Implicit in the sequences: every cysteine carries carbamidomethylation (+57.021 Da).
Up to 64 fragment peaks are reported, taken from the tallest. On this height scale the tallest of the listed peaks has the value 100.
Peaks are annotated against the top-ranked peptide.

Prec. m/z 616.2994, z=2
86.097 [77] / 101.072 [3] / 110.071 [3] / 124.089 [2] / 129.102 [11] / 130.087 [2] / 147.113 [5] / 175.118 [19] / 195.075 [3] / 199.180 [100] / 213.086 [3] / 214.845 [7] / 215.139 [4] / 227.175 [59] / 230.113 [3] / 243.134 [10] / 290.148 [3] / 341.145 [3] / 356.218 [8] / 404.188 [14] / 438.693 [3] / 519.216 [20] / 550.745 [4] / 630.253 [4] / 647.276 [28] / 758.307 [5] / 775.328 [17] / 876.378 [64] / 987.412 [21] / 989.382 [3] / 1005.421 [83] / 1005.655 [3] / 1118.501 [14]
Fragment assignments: y1 (175.118); y2 (290.148); y3 (404.188); y4 (519.216); y5 (647.276); y6 (775.328); y7 (876.378); y7++ (438.693); y8 (1005.421); y9 (1118.501); b2 (227.175); b3 (356.218); y5-NH3 (630.253); y6-NH3 (758.307); y8-H2O (987.412); y9-H2O++ (550.745); a2 (199.180); int LE-CO (215.139); int TQ (230.113); int LE (243.134); Imm-L/I (86.097); Imm-Q (101.072)
Sequence: ILETQQDNDR
ID confidence: near certain
Precursor error: +0.2 ppm | Matched intensity: 93% | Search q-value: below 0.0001 | Precursor neutral mass: 1230.584 Da

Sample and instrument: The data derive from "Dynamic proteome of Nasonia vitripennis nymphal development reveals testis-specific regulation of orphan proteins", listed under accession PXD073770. The biological material was derived from Nasonia vitripennis. Enzymatic digestion was performed using trypsin. Instrument of acquisition: Q Exactive HF.